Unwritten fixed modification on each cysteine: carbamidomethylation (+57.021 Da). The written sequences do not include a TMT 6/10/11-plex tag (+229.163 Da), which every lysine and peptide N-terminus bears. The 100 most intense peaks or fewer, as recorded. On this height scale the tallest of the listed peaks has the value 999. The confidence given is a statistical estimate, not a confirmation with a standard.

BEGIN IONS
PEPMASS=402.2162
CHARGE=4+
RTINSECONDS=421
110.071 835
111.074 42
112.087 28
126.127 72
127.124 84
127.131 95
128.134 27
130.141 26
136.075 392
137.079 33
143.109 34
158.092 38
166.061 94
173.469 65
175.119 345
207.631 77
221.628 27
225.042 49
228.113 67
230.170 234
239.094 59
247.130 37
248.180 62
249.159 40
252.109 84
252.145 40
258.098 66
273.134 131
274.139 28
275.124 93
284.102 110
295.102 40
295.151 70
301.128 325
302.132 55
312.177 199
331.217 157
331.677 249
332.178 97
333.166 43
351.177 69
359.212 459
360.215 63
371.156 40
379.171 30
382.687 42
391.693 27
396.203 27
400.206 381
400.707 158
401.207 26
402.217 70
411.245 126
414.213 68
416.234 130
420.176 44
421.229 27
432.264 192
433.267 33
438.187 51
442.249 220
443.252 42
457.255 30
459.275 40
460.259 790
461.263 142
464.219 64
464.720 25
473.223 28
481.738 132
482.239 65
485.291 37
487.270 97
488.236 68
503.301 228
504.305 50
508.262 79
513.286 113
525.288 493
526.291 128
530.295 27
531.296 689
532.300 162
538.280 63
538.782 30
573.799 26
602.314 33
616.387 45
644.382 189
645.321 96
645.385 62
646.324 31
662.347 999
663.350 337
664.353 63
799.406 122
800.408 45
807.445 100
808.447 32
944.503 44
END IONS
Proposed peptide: ETALYHHNVHR (secure)
Modifications: only the fixed ones | Calculated monoisotopic mass: 1604.8375 Da | Intensity explained: 88% | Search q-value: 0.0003 | Protein: SCP / tpx-1 / ag5 / PR-1 / sc7 family of extracellular domain-containing protein (CTHT_0010960, G0S0R4) | Organism: Chaetomium thermophilum | Residues whose order the peaks leave open: none
Ions assigned:
| m/z | ion |
|---|---|
| 110.071 | H immonium |
| 111.074 | H immonium M+1 |
| 112.087 | R-NH3 immonium |
| 126.127 | tag reporter |
| 127.124 | tag reporter |
| 127.131 | tag reporter |
| 128.134 | tag reporter |
| 130.141 | tag reporter |
| 136.075 | Y immonium |
| 137.079 | Y immonium M+1 |
| 158.092 | y1-NH3 |
| 175.119 | y1 |
| 230.170 | intact tag |
| 247.130 | internal HH-CO |
| 252.109 | internal HN |
| 273.134 | internal YH-CO |
| 274.139 | internal YH-CO M+1 |
| 275.124 | internal HH |
| 295.151 | y2-NH3 |
| 301.128 | internal YH |
| 302.132 | internal YH M+1 |
| 312.177 | y2 |
| 331.217 | a1 |
| 331.677 | y5^2+ |
| 332.178 | y5^2+ M+1 |
| 351.177 | internal HNV |
| 359.212 | b1 |
| 360.215 | b1 M+1 |
| 391.693 | y6-NH3^2+ |
| 400.206 | y6^2+ |
| 400.707 | y6^2+ M+1 |
| 401.207 | y6^2+ M+2 |
| 402.217 | precursor^4+ |
| 411.245 | y3 |
| 414.213 | internal LYH |
| 432.264 | a2 |
| 433.267 | a2 M+1 |
| 438.187 | internal YHH |
| 442.249 | b2-H2O |
| 443.252 | b2-H2O M+1 |
| 460.259 | b2 |
| 461.263 | b2 M+1 |
| 473.223 | y7-NH3^2+ |
| 481.738 | y7^2+ |
| 482.239 | y7^2+ M+1 |
| 488.236 | internal HHNV |
| 503.301 | a3 |
| 504.305 | a3 M+1 |
| 508.262 | y4-NH3 |
| 513.286 | b3-H2O |
| 525.288 | y4 |
| 526.291 | y4 M+1 |
| 531.296 | b3 |
| 532.300 | b3 M+1 |
| 538.280 | y8^2+ |
| 538.782 | y8^2+ M+1 |
| 573.799 | y9^2+ |
| 616.387 | a4 |
| 644.382 | b4 |
| 645.321 | y5-NH3 |
| 645.385 | b4 M+1 |
| 646.324 | y5-NH3 M+1 |
| 662.347 | y5 |
| 663.350 | y5 M+1 |
| 664.353 | y5 M+2 |
| 799.406 | y6 |
| 800.408 | y6 M+1 |
| 807.445 | b5 |
| 808.447 | b5 M+1 |
| 944.503 | b6 |

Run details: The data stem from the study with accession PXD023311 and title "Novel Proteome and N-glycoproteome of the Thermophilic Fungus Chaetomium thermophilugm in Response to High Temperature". In terms of species, the sample is from Thermochaetoides thermophila. Recorded for this sample: strain: CGMCC 3.17990; material: mycelium; medium: CCM medium; time: 3 days growth; temperature: 30, 50 and 55 °C mixed in one TMT set; fraction: 1. Cleaved with trypsin. The mass spectrometer used was Q Exactive Plus, with HCD as the fragmentation method.